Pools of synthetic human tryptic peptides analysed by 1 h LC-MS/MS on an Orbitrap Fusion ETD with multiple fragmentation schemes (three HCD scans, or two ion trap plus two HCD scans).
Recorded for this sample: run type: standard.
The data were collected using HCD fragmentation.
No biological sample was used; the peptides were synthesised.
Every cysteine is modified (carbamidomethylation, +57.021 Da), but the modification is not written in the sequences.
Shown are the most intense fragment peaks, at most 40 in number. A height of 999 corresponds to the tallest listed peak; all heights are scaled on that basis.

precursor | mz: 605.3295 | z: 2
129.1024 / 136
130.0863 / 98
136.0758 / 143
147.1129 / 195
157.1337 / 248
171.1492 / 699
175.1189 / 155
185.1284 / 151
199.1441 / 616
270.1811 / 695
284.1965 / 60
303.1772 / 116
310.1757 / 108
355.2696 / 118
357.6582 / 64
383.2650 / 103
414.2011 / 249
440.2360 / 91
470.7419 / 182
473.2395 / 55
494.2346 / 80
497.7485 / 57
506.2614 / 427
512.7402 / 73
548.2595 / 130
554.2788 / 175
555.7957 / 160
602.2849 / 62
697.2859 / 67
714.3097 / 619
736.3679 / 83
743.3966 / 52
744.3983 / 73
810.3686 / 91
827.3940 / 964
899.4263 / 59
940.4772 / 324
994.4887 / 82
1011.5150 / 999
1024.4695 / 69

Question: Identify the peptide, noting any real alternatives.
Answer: VVAILCNHQR, 0.99

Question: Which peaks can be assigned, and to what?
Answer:
| m/z | ion |
|---|---|
| 1011.52 | y(8) |
| 827.39 | y(6) |
| 171.15 | a(2) |
| 270.18 | b(3) |
| 714.31 | y(5) |
| 199.14 | b(2) |
| 506.26 | y(8)++ |
| 940.48 | y(7) |
| 414.20 | y(6)++ |
| 470.74 | y(7)++ |
| 554.28 | y(4) |
| 555.80 | y(9)++ |
| 175.12 | y(1) |
| 355.27 | a(4) |
| 303.18 | y(2) |
| 383.27 | b(4) |
| 440.24 | y(3) |
| 810.37 | y(6)-NH3 |
| 994.49 | y(8)-NH3 |
| 697.29 | y(5)-NH3 |
| 357.66 | y(5)++ |
| 284.20 | VAI internal |
| 497.75 | y(8)-NH3++ |
Looks chimeric with: LAGDHIEYYK/2 at m/z 604.80, with y(1) 147.11, b(2) 185.13, y(2) 310.18, y(3) 473.24, b(5) 494.23, y(4) 602.28, b(8) 899.43, y(8) 1024.47